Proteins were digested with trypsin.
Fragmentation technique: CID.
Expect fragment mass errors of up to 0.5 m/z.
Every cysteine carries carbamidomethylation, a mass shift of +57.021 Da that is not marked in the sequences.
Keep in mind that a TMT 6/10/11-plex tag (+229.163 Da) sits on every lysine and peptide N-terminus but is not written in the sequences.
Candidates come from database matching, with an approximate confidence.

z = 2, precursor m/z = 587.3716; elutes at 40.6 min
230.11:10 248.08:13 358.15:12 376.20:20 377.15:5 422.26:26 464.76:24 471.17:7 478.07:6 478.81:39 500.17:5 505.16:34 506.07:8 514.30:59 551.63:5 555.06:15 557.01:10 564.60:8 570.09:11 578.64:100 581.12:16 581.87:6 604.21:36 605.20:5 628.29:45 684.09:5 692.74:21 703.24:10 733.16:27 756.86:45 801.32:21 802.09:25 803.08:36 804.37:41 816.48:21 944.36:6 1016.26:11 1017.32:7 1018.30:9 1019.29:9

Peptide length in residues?
It has 7 residues.

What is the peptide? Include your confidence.
GALVNNK (prob. 95%)

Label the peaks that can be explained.
358.15 b2; 376.20 y1; 377.15 y1 13C; 471.17 b3; 570.09 b4; 578.64 precursor-H2O++; 604.21 y3; 605.20 y3 13C; 684.09 b5; 703.24 y4; 816.48 y5

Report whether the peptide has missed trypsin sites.
There are none.